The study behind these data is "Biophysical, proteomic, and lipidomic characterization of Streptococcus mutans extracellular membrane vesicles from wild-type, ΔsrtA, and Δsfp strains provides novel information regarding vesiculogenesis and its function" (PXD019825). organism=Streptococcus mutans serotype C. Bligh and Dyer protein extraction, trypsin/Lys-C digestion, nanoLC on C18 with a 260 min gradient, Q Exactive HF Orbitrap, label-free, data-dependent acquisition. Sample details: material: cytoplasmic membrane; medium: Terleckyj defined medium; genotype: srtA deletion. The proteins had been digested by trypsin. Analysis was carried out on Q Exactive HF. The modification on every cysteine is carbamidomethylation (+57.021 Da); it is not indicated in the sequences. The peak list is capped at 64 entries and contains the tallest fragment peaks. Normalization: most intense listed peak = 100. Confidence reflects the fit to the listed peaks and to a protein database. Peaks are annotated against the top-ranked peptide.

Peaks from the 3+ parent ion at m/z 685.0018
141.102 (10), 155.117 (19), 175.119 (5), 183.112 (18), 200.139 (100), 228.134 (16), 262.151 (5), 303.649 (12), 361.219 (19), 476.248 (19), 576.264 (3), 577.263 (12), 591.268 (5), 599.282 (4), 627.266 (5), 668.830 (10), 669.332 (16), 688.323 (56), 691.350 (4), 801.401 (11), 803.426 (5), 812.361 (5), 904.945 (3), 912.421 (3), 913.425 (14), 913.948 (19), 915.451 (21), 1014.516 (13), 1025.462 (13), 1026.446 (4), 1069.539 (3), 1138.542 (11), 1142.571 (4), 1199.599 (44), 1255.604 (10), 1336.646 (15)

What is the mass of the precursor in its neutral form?
Result 2051.984 Da; calc: (m/z − 1.00728) × 3.

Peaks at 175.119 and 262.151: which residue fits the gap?
Here the gap is 87.032, a match for serine (S) with its residue mass of 87.032.

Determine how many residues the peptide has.
The peptide is 19 residues long.

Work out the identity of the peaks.
175.119: y1, 200.139: a2, 228.134: b2, 262.151: y2, 361.219: y3, 476.248: y4, 591.268: y5, 668.830: y12++, 669.332: y12++ isotope, 688.323: y6, 801.401: y7, 913.425: y17++, 915.451: y8, 1014.516: y9, 1138.542: b11, 1142.571: y10, 1199.599: y11, 1336.646: y12

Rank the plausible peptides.
NISDSSLHGQVNLPDDVSR
Confidence in the match: firm
Could also be: -

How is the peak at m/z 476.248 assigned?
It is y4 at m/z 476.248: the last 4 residues (DVSR), charge 1+.

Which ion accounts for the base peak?
The ion observed at m/z 200.139 is a2. It represents the first 2 residues (NI), charge 1+, minus CO.

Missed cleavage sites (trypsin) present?
Missed sites: 0.